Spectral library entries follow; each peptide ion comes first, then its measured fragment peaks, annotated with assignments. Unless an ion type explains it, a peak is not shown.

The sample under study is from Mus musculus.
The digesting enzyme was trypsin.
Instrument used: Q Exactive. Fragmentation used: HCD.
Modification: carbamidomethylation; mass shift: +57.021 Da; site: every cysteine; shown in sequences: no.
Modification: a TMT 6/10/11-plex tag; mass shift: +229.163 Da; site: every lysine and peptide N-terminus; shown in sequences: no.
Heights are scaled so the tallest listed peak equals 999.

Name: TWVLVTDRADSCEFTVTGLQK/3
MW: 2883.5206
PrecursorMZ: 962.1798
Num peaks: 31
120.081 93 immonium F
230.170 999 intact tag
303.223 172 a1
331.218 359 b1
343.172 73 int DRA
376.276 488 y1
486.323 51 y2-H2O
487.307 103 y2-NH3
489.303 105 a2
504.334 308 y2
517.298 295 b2
588.371 102 a3
616.365 348 b3
617.419 97 y3
674.440 277 y4
693.882 250 b10++
694.383 270 b10++ isotope
729.450 251 b4
775.488 327 y5
828.519 185 b5
874.555 104 y6
881.937 77 b13++
882.436 101 b13++ isotope
920.975 120 y14++
955.471 71 b14++
975.602 76 y7
997.487 74 b15-NH3++
1005.995 62 b15++
1044.596 100 b7
1122.670 57 y8
1498.775 70 y11
Confidence in the match: 99%

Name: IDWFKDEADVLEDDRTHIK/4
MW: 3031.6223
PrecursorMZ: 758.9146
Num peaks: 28
110.072 201 immonium H
120.081 132 immonium F
230.171 999 intact tag
315.260 177 a1
343.255 192 b1
376.276 678 y1
442.288 509 y5++
458.282 669 b2
489.361 297 y2
490.796 65 y6-H2O++
491.290 100 y6-NH3++
499.802 963 y6++
557.315 103 y7++
574.848 61 b5++
626.420 137 y3
632.361 325 b6++
644.361 84 b3
696.883 101 b7++
727.468 110 y4
727.913 178 y10++
754.660 65 precursor-NH3++++
754.910 79 precursor-NH3++++ isotope
789.914 457 b9++
839.449 100 b10++
859.123 90 y17+++
885.467 76 y13++
1018.025 107 b13++
1018.529 153 b13++ isotope
Confidence in the match: 99%

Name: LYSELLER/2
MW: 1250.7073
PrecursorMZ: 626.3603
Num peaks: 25
102.055 59 immonium E
112.087 88 immonium R-NH3
136.076 77 immonium Y
158.092 166 y1-NH3
175.119 887 y1
215.139 48 int EL-CO
230.170 999 intact tag
243.134 72 int EL
287.135 77 y2-NH3
304.161 47 y2
315.259 173 a1
330.166 54 int SEL
343.254 315 b1
400.219 55 y3-NH3
506.318 149 b2
530.329 188 y4
593.350 129 b3
694.397 113 a4
704.381 50 b4-H2O
722.392 560 b4
746.406 57 y6
807.479 62 a5
835.476 388 b5
909.466 173 y7
948.559 97 b6
Confidence in the match: 99%